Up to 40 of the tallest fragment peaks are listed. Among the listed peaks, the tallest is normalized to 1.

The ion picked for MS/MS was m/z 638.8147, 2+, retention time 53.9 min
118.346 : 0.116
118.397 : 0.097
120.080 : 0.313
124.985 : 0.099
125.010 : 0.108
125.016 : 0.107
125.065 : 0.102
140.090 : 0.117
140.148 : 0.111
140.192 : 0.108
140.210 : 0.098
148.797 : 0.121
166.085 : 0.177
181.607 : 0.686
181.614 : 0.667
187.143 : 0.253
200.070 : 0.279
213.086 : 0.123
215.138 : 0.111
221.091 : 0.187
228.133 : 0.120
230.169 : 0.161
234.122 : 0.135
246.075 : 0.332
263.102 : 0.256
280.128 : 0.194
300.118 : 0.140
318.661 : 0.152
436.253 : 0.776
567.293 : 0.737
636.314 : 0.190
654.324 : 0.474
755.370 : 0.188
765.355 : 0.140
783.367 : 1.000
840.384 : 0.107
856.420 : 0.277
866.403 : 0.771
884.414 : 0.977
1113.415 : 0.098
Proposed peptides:
  [TMTpro]-MMSETLNF - 99%
Modifications: a TMTpro tag on the N-terminus | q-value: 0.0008 | Protein's organism: Homo sapiens | Observed mass: 1275.615 Da | Residues whose order the peaks leave open: none
Marked peaks: 120.08 = Imm-F; 166.09 = y1; 187.14 = TL-28 internal; 215.14 = TL internal; 228.13 = LN internal; 263.10 = y2-17; 280.13 = y2; 436.25 = b1; 567.29 = b2; 636.31 = b3-18; 654.32 = b3; 755.37 = a4; 765.36 = b4-18; 783.37 = b4; 856.42 = a5; 866.40 = b5-18; 884.41 = b5

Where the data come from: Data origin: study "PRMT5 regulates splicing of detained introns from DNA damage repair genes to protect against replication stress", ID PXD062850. Sample source (organism): Homo sapiens. Experimental condition: material: Merkel cell carcinoma cells. Proteolytic enzyme: trypsin. Acquisition details: instrument Orbitrap Eclipse, fragmentation HCD.